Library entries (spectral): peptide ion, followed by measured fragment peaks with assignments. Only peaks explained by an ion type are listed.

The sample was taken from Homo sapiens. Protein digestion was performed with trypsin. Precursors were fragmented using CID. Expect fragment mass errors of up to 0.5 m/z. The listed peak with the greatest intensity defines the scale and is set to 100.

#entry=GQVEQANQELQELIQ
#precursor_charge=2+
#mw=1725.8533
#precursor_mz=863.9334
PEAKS
373.23	16 "y3"
414.25	18 "b4"
502.27	27 "y4"
542.37	27 "b5"
613.39	91 "b6"
614.37	15 "b6 M+1"
630.39	44 "y5"
631.50	20 "y5 M+1"
710.46	22 "b7-NH3"
727.46	43 "b7"
743.48	45 "y6"
744.46	21 "y6 M+1"
827.48	18 "a8"
838.41	47 "b8-NH3"
839.46	25 "b8-NH3 M+1"
984.53	33 "b9"
1000.65	28 "y8"
1080.58	19 "b10-NH3"
1096.80	15 "y9-H2O"
1097.66	57 "b10"
1098.67	24 "b10 M+1"
1114.72	54 "y9"
1115.67	19 "y9 M+1"
1225.72	67 "b11"
1226.69	23 "b11 M+1"
1313.80	33 "y11"
1314.82	17 "y11 M+1"
1354.78	46 "b12"
1355.77	30 "b12 M+1"
1442.80	35 "y12"
1467.89	100 "b13"
1468.83	56 "b13 M+1"
1581.01	95 "b14"
1581.88	72 "b14 M+1"
END
Conf.: confident

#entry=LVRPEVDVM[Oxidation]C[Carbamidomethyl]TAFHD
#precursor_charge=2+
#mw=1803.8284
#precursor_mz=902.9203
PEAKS
369.29	18 "b3"
418.16	13 "y3"
595.50	19 "b5"
694.53	19 "b6"
809.48	100 "b7"
810.67	40 "b7 M+1"
836.65	96 "b14²⁺"
908.66	15 "b8"
996.49	42 "y8"
997.57	24 "y8 M+1"
1055.49	15 "b9"
1111.40	16 "y9"
1215.75	23 "b10"
1387.93	45 "b12"
1388.87	19 "b12 M+1"
1436.76	23 "y12"
1534.86	82 "b13"
1535.95	50 "b13 M+1"
END
Conf.: confident

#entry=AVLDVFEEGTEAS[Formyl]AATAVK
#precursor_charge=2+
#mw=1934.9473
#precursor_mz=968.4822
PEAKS
399.23	9 "b4"
418.34	17 "y4"
470.37	10 "a5"
498.37	17 "b5"
560.39	12 "y6"
645.50	13 "b6"
657.37	14 "y7-H2O"
675.48	34 "y7"
746.42	67 "y8"
747.49	11 "y8 M+1"
774.42	25 "b7"
775.49	12 "b7 M+1"
875.60	42 "y9"
876.54	19 "y9 M+1"
903.48	57 "b8"
904.49	14 "b8 M+1"
942.61	10 "b9-H2O"
1015.60	18 "y11-H2O"
1033.58	100 "y11"
1034.70	41 "y11 M+1"
1061.70	13 "b10"
1062.66	10 "b10 M+1"
1162.64	63 "y12"
1163.80	31 "y12 M+1"
1172.71	16 "b11-H2O"
1173.74	15 "b11-H2O M+1"
1190.72	16 "b11"
1261.74	12 "b12"
1291.80	49 "y13"
1292.77	24 "y13 M+1"
1438.79	65 "y14"
1439.96	42 "y14 M+1"
1518.90	17 "b15"
1519.94	12 "b15 M+1"
1537.90	11 "y15"
END
Conf.: fairly confident

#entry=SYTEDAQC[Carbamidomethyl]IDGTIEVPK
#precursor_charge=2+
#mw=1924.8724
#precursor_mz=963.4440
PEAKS
343.19	14 "y3"
472.33	13 "y4"
578.39	15 "b5-H2O"
585.42	19 "y5"
686.45	10 "y6"
743.52	36 "y7"
777.45	12 "b7-H2O"
795.48	18 "b7"
838.61	36 "y15²⁺"
858.58	70 "y8"
1131.70	93 "y10"
1183.55	24 "b10"
1259.81	35 "y11"
1341.68	14 "b12"
1445.84	19 "y13"
1565.80	13 "b14-H2O"
1583.73	17 "b14"
1664.85	47 "b15-H2O"
1682.94	100 "b15"
1683.90	22 "b15 M+1"
END
Conf.: confident

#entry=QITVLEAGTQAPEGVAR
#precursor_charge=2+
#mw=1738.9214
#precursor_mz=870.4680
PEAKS
402.29	7 "y4"
424.40	5 "b4-H2O"
425.27	8 "b4-NH3"
527.40	4 "a5"
537.41	4 "b5-H2O"
538.43	8 "b5-NH3"
555.40	4 "b5"
628.43	100 "y6"
629.37	6 "y6 M+1"
666.41	11 "b6-H2O"
684.46	5 "b6"
699.44	93 "y7"
700.41	8 "y7 M+1"
737.51	14 "b7-H2O"
755.53	17 "b7"
794.57	4 "b8-H2O"
810.59	6 "y8-NH3"
812.54	8 "b8"
827.51	25 "y8"
861.57	28 "prec-H2O²⁺"
895.47	9 "b9-H2O"
913.60	10 "b9"
928.58	25 "y9"
985.59	70 "y10"
986.64	12 "y10 M+1"
1023.57	24 "b10-H2O"
1038.62	6 "y11-H2O"
1041.68	30 "b10"
1042.58	10 "b10 M+1"
1056.62	44 "y11"
1057.62	7 "y11 M+1"
1094.66	21 "b11-H2O"
1095.73	26 "b11-NH3"
1096.65	4 "b11-NH3 M+1"
1112.63	59 "b11"
1113.62	15 "b11 M+1"
1167.76	4 "y12-H2O"
1185.69	30 "y12"
1186.66	6 "y12 M+1"
1280.89	5 "y13-H2O"
1298.76	19 "y13"
1299.73	5 "y13 M+1"
1397.86	6 "y14"
1476.98	4 "b15-H2O"
1494.88	16 "b15"
1495.89	7 "b15 M+1"
1499.04	11 "y15"
1565.94	4 "b16"
END
Conf.: confident